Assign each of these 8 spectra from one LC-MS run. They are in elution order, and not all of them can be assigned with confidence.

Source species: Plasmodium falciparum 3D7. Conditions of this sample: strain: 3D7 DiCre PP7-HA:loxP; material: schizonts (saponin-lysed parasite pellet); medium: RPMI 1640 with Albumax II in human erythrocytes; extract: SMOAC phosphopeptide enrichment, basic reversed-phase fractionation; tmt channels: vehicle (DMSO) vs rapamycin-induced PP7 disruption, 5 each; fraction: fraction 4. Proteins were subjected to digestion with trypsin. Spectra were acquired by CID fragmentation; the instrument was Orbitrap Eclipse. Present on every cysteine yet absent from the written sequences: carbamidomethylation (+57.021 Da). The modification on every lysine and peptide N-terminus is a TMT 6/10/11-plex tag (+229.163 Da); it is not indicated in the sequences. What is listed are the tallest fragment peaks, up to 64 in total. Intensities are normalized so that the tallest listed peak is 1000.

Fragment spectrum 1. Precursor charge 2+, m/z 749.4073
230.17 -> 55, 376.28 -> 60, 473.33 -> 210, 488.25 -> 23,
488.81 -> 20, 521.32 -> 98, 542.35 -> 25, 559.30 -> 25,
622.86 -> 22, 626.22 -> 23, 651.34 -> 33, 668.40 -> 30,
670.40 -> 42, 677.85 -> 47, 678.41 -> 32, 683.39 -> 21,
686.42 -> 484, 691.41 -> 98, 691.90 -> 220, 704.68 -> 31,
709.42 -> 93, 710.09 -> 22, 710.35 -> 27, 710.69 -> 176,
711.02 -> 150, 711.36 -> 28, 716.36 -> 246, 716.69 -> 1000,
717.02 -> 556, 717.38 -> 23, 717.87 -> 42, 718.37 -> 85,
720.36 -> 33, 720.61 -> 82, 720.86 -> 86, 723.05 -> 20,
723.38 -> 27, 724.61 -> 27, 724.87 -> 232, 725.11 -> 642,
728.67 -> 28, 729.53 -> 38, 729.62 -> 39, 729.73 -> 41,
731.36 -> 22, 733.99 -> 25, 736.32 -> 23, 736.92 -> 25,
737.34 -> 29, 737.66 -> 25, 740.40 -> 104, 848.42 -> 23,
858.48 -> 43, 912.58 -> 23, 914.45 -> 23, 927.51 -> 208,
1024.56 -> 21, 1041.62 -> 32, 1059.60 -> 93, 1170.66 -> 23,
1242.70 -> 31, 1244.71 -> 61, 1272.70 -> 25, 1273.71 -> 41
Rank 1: EETLRS[+79.9663]PK
Confidence: very likely, 90%
Theoretical neutral mass: 1496.8006 Da | Bonds covered: 4 of 7 | Taxon: Plasmodium falciparum | Measured neutral mass: 1496.800 Da
What each peak is: whole tag = 230.17, y1 = 376.28, y2 = 473.33, b2 = 488.25, y7-H3PO4^2 = 521.32, y3-H3PO4 = 542.35, parent-H2O^2 = 740.40, b5 = 858.48, y6-H3PO4 = 912.58, b6-H3PO4 = 927.51, b7-H3PO4 = 1024.56, y7-H3PO4 = 1041.62

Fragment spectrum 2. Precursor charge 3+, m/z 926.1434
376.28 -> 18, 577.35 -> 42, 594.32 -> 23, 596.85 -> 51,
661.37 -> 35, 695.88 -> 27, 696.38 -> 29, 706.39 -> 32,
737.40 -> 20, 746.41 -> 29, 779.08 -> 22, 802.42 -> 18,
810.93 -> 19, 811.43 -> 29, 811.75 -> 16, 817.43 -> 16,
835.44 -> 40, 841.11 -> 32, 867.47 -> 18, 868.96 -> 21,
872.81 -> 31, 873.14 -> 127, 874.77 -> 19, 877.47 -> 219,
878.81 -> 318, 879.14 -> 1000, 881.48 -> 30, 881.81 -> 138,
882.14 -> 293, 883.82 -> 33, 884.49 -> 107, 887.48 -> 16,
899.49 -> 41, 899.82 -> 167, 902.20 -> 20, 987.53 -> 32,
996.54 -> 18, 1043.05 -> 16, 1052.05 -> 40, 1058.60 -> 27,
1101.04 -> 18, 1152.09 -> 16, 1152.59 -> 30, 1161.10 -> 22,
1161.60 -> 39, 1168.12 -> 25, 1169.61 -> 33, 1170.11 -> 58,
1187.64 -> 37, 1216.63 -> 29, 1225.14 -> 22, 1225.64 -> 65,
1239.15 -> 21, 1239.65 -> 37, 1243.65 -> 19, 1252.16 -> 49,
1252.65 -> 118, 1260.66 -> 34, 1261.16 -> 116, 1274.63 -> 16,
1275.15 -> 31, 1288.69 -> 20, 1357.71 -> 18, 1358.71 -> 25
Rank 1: NNNKEETS[+79.9663]EKEENSK
Confidence: very likely, 90%
Theoretical neutral mass: 2775.4099 Da | Bonds covered: 9 of 14 | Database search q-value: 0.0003 | Taxon: Plasmodium falciparum | Measured neutral mass: 2775.408 Da
What each peak is: y1 = 376.28, y3 = 577.35, b6^2 = 594.32, y6^2 = 596.85, y7^2 = 661.37, y8-H3PO4^2 = 695.88, y8-H3PO4^2+i = 696.38, y4 = 706.39, y9-H3PO4^2 = 746.41, y10-H3PO4^2 = 810.93, y10-H3PO4^2+i = 811.43, y5-H2O = 817.43, y5 = 835.44, b5 = 1058.60, b14-H3PO4^2 = 1152.09, b14-H3PO4^2+i = 1152.59, y14-H3PO4^2 = 1168.12, b6 = 1187.64, b7 = 1288.69, b8-H3PO4 = 1357.71, b8-H3PO4+i = 1358.71

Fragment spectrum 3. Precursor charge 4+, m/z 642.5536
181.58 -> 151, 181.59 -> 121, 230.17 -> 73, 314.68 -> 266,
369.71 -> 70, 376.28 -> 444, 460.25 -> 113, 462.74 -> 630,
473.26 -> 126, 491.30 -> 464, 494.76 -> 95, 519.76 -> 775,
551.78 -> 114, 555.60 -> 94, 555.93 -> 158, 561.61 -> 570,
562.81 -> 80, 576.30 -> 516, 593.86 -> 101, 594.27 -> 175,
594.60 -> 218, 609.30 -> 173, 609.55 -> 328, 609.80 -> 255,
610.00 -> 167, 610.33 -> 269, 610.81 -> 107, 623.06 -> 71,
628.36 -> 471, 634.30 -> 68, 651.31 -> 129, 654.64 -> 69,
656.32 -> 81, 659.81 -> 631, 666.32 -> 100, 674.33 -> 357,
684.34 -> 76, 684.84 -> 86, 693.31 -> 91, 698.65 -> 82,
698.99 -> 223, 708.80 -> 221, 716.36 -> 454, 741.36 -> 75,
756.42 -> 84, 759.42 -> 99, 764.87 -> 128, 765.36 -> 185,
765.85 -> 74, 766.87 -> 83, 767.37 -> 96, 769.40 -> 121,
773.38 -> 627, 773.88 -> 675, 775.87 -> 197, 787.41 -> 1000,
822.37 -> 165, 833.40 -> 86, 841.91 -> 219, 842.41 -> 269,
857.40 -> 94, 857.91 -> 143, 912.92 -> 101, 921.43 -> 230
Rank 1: NENSIHNISENS[+79.9663]YQHDK
Confidence: near certain, 99%
Theoretical neutral mass: 2566.1855 Da | Bonds covered: 13 of 16 | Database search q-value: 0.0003 | Taxon: Plasmodium falciparum | Measured neutral mass: 2566.185 Da
What each peak is: whole tag = 230.17, y3^2 = 314.68, y4-H2O^2 = 369.71, y1 = 376.28, y5^2 = 460.25, b6^2 = 462.74, b2 = 473.26, y2 = 491.30, y6-H3PO4^2 = 494.76, b7^2 = 519.76, y7-H3PO4^2 = 551.78, b8^2 = 576.30, y12^3 = 594.27, y12^3+i = 594.60, b9-H2O^2 = 610.81, y3 = 628.36, b4-H2O = 656.32, y9-H3PO4^2 = 659.81, b4 = 674.33, b10^2 = 684.34, b10^2+i = 684.84, y15^3 = 698.99, y9^2 = 708.80, y10-H3PO4^2 = 716.36, b11^2 = 741.36, y4 = 756.42, a5 = 759.42, b5-H2O = 769.40, y11-H3PO4^2 = 773.38, y11-H3PO4^2+i = 773.88, b12-H3PO4^2 = 775.87, b5 = 787.41, y11^2 = 822.37, y12-H3PO4^2 = 841.91, y12-H3PO4^2+i = 842.41, b13-H3PO4^2 = 857.40, b13-H3PO4^2+i = 857.91, b14-H3PO4^2 = 921.43

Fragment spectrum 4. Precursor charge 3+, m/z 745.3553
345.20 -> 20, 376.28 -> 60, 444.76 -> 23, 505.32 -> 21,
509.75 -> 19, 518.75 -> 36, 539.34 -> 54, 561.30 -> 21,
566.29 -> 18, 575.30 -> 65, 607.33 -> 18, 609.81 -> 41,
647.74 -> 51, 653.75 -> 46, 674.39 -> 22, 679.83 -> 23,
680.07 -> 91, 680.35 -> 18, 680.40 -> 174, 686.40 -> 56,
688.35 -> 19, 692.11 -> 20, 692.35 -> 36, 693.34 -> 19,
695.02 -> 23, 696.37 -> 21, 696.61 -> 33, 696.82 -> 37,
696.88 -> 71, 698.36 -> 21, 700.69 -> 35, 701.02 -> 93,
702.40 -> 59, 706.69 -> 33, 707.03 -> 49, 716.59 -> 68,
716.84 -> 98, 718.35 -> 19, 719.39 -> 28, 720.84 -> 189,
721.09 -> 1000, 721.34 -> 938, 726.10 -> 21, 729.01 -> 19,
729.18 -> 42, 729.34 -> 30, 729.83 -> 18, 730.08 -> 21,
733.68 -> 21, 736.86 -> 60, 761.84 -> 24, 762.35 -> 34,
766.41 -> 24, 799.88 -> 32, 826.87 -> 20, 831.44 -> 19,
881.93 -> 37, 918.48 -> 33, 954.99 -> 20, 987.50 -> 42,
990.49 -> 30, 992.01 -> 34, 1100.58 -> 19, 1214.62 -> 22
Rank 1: DTHTHTNIS[+79.9663]SEYYK
Confidence: very likely, 85%
Competing matches: none of these (long shot, 15%)
Theoretical neutral mass: 2233.0458 Da | Bonds covered: 8 of 13 | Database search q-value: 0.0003 | Taxon: Plasmodium falciparum | Measured neutral mass: 2233.044 Da
What each peak is: b1 = 345.20, y1 = 376.28, b7-H2O^2 = 509.75, b7^2 = 518.75, y2 = 539.34, b8-H2O^2 = 566.29, b8^2 = 575.30, b9-H3PO4^2 = 609.81, y3 = 702.40, y4 = 831.44, y5 = 918.48, y6-H3PO4 = 987.50, y7-H3PO4 = 1100.58, y8-H3PO4 = 1214.62

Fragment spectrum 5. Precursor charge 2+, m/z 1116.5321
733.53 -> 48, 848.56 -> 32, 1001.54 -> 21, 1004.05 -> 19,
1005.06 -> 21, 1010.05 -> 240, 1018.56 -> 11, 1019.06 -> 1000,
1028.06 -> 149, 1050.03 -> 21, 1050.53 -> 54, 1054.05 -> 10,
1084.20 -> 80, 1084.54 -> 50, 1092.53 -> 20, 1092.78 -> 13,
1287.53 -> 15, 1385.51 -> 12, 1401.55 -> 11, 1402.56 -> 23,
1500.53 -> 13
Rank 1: NS[+79.9663]SYNNLS[+79.9663]DDKK
Confidence: long shot, 25%
Competing matches: NSS[+79.9663]YNNLS[+79.9663]DDKK (long shot, 20%); NS[+79.9663]S[+79.9663]YNNLSDDKK (long shot, 10%); none of these (toss-up, 45%)
Localization is not certain.
Measured neutral mass: 2231.050 Da
What each peak is (top candidate): y2 = 733.53, y3 = 848.56, b10-H3PO4 = 1401.55

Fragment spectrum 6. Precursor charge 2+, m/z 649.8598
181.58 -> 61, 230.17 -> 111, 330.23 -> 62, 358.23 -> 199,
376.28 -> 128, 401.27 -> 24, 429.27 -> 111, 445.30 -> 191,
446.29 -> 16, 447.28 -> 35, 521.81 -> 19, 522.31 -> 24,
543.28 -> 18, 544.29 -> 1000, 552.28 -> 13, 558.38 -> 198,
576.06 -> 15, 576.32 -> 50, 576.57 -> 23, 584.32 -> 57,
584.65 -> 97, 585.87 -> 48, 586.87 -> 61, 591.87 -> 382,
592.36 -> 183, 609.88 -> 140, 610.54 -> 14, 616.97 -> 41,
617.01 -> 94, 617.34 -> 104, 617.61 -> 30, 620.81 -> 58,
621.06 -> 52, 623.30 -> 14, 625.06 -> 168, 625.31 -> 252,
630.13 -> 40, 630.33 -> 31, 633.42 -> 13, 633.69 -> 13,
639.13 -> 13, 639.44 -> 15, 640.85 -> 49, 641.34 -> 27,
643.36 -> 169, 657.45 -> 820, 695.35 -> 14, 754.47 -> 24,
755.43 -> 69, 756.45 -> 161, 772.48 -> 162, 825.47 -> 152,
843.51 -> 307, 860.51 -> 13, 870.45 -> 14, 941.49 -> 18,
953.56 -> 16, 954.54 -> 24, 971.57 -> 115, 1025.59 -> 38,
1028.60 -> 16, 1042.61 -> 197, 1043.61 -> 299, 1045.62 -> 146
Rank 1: QADVLS[+79.9663]K
Confidence: near certain, 99%
Theoretical neutral mass: 1297.7049 Da | Bonds covered: 6 of 6 | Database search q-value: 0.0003 | Taxon: Plasmodium falciparum | Measured neutral mass: 1297.705 Da
What each peak is: whole tag = 230.17, a1 = 330.23, b1 = 358.23, y1 = 376.28, a2 = 401.27, b2 = 429.27, y2-H3PO4 = 445.30, y2 = 543.28, b3 = 544.29, y3-H3PO4 = 558.38, parent-H2O^2 = 640.85, b4 = 643.36, y4-H3PO4 = 657.45, y4 = 755.43, b5 = 756.45, y5-H3PO4 = 772.48, b6-H3PO4 = 825.47, y6-H3PO4 = 843.51, y5 = 870.45, y6 = 941.49

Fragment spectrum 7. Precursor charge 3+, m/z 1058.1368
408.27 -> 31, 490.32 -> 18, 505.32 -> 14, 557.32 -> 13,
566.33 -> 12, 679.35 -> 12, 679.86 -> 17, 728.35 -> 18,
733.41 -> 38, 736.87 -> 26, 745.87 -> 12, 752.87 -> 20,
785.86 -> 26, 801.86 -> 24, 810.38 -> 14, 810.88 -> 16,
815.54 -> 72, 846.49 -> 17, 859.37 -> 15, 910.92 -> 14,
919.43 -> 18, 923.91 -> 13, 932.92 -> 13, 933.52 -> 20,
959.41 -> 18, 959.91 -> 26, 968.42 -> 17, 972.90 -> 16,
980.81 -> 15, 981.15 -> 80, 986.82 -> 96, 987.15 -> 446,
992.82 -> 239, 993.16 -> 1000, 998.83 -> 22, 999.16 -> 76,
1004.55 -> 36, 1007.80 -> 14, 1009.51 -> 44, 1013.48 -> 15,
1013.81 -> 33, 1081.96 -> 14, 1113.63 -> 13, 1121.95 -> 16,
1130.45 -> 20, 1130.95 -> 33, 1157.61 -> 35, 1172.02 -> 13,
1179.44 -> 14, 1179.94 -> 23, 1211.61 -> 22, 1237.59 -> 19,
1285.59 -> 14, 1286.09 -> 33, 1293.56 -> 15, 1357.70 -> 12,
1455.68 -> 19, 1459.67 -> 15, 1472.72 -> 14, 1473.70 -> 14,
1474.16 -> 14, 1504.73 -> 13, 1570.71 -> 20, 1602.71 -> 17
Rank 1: IKDS[+79.9663]NDEDDS[+79.9663]YDHSSINENK
Confidence: toss-up, 60%
Competing matches: IKDS[+79.9663]NDEDDSYDHS[+79.9663]SINENK (long shot, 25%); none of these (long shot, 15%)
Localization is not certain.
Taxon: Plasmodium falciparum | Measured neutral mass: 3171.389 Da
What each peak is (top candidate): b3^2 = 408.27, y2 = 490.32, b6-H3PO4^2 = 557.32, b8-H3PO4^2 = 679.35, b8-H3PO4^2+i = 679.86, b8^2 = 728.35, y4 = 733.41, b9-H3PO4^2 = 736.87, y11-H3PO4^2 = 752.87, b9^2 = 785.86, y11^2 = 801.86, y12-H3PO4^2 = 810.38, y12-H3PO4^2+i = 810.88, b3 = 815.54, y5 = 846.49, y12^2 = 859.37, y6 = 933.52, b12-H3PO4^2 = 959.41, b12-H3PO4^2+i = 959.91, b6-H3PO4 = 1113.63, y17-H3PO4^2 = 1130.45, y17-H3PO4^2+i = 1130.95, y8 = 1157.61, y17^2 = 1179.44, y17^2+i = 1179.94, b6 = 1211.61, b8-H3PO4 = 1357.70, b8 = 1455.68, b9-H3PO4 = 1472.72, y11-H3PO4 = 1504.73, b9 = 1570.71, y11 = 1602.71

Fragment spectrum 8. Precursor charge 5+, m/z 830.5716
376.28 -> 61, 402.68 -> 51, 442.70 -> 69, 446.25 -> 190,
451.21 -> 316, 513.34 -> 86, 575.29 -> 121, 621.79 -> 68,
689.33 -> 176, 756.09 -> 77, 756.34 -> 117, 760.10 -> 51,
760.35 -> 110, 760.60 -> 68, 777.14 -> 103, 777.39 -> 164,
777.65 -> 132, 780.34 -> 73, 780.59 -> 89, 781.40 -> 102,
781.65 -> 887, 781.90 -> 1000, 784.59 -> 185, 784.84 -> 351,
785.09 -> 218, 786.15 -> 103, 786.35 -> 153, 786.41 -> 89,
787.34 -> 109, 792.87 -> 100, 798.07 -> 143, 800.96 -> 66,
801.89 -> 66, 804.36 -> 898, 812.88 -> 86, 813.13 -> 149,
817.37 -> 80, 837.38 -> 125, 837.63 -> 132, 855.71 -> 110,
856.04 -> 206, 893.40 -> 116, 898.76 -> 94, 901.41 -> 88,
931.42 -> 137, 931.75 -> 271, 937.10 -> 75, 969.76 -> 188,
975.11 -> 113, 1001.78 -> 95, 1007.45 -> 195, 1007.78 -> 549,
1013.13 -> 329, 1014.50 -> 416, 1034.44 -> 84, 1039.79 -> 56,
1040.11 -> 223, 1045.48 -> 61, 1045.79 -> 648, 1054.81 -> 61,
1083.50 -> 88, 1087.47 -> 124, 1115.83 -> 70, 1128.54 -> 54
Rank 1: TDENDPINNDNLNNTRNFSYEENHYS[+79.9663]TDHK
Confidence: toss-up, 50%
Competing matches: TDENDPINNDNLNNTRNFSYEENHYST[+79.9663]DHK (long shot, 35%); TDENDPINNDNLNNTRNFS[+79.9663]YEENHYSTDHK (long shot, 5%)
Localization is not certain.
Taxon: Plasmodium falciparum | Measured neutral mass: 4147.822 Da
What each peak is (top candidate): y1 = 376.28, b2 = 446.25, y2 = 513.34, b3 = 575.29, b4 = 689.33, b5-H2O = 786.35, b5-NH3 = 787.34, b5 = 804.36, y11-H3PO4^2 = 817.37, y18^3 = 855.71, y18^3+i = 856.04, y19^3 = 893.40, b6 = 901.41, y20^3 = 931.42, y20^3+i = 931.75, y21^3 = 969.76, y22^3 = 1007.78, b7 = 1014.50, y23^3 = 1045.79, y25^3 = 1115.83, b8 = 1128.54